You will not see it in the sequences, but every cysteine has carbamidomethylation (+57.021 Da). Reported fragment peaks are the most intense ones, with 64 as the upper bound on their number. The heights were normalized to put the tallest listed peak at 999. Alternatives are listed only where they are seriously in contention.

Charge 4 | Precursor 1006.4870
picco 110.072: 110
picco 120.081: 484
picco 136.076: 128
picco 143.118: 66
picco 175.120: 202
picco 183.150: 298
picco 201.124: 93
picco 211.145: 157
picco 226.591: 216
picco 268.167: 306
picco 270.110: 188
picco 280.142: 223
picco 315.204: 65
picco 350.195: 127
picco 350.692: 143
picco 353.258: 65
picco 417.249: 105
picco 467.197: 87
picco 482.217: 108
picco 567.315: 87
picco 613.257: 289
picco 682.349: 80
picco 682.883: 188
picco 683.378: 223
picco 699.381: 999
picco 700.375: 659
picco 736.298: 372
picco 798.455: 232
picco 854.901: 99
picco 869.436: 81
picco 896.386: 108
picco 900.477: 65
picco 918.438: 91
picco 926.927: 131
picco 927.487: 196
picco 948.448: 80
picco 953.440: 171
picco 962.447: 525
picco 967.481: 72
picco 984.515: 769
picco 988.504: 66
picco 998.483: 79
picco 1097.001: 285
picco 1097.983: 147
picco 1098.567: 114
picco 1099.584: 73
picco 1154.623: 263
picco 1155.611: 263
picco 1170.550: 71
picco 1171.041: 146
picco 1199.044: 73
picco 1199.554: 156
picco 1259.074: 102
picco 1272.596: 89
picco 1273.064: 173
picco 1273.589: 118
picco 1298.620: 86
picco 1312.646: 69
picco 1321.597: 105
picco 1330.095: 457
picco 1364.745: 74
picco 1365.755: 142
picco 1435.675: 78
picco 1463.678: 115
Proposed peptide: AAHW[Oxidation]MPGEPRPAYLDGSAPGDFGFDPLGLGEVPANLER
Est. probability: 85%
Competing matches: AAHWM[Oxidation]PGEPRPAYLDGSAPGDFGFDPLGLGEVPANLER 10%
Modifications: oxidation on W4 | Molecular formula: C181H264N48O55S | Explained intensity: 65% | Bonds covered: 18 of 37 | Taxon: Arabidopsis thaliana | Measured neutral mass: 4021.919 Da | Cleavage: one end was not made by the enzyme
Labelled peaks, taking the likeliest candidate: y1 (175.12); y3 (417.25); y6 (699.38); y6++ (350.20); y7 (798.46); y8 (927.49); y9 (984.52); y11 (1154.62); y13++ (682.88); b3 (280.14); b4 (482.22); b5 (613.26); b8 (896.39); b15++ (854.90); b17++ (926.93); b18++ (962.45); b21++ (1097.00); b23++ (1199.04); b25++ (1330.10); b28++ (1463.68); y6-NH3 (682.35); y9-NH3 (967.48); b18-H2O++ (953.44); int. PL-CO (183.15); int. PL (211.15); int. PLG (268.17); int. PGD (270.11); int. DFGF (467.20); int. PLGLGE (567.32); immonium H (110.07); immonium F (120.08); immonium Y (136.08); b23++ isotope (1199.55)

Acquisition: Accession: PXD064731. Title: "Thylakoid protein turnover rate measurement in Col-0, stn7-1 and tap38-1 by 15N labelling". Organism: Arabidopsis thaliana. Sample conditions: strain: Col-0; genotype: wild type; treatment: 15N metabolic labelling. Protease for the digest: trypsin. MS2 spectra: HCD, acquired on Orbitrap Exploris 240.